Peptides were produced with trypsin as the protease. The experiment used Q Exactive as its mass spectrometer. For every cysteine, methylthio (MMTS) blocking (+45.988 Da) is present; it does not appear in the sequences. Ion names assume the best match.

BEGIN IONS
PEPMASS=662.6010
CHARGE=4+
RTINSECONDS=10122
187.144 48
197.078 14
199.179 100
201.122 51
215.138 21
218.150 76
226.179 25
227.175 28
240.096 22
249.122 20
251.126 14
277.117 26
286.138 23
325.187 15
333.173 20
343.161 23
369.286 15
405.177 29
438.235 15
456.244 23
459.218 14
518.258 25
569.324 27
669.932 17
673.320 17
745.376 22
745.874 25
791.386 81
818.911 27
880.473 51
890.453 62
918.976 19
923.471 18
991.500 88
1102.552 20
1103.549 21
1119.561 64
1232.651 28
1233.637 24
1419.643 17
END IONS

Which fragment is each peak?
218.150: y2, 333.173: y3, 791.386: y7, 890.453: y8, 991.500: y9, 1119.561: y10, 1232.651: y11, 745.376: y13²⁺, 818.911: y14²⁺, 918.976: y16²⁺, 227.175: b2, 569.324: b6, 201.122: y2-NH3, 880.473: b9-H2O, 199.179: a2, 249.122: int. FE-CO, 277.117: int. FE, 286.138: int. IGD, 343.161: int. GIGD, 405.177: int. FEQ, 459.218: int. SNKE, 518.258: int. LFEQ, 745.874: y13²⁺ 13C

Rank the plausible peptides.
* LLGIGDIESLFEQLQTVSNKEDAK (prob. 99%)

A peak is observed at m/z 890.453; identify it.
For m/z 890.453, the assignment is y8: the last 8 residues (VSNKEDAK), charge 1+.

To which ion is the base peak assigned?
m/z 199.179 is labelled a2, which refers to the first 2 residues (LL), charge 1+, minus CO.

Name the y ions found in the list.
y2, y3, y7, y8, y9, y10, y11, y13, y14 and y16.

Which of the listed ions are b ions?
b2 and b6.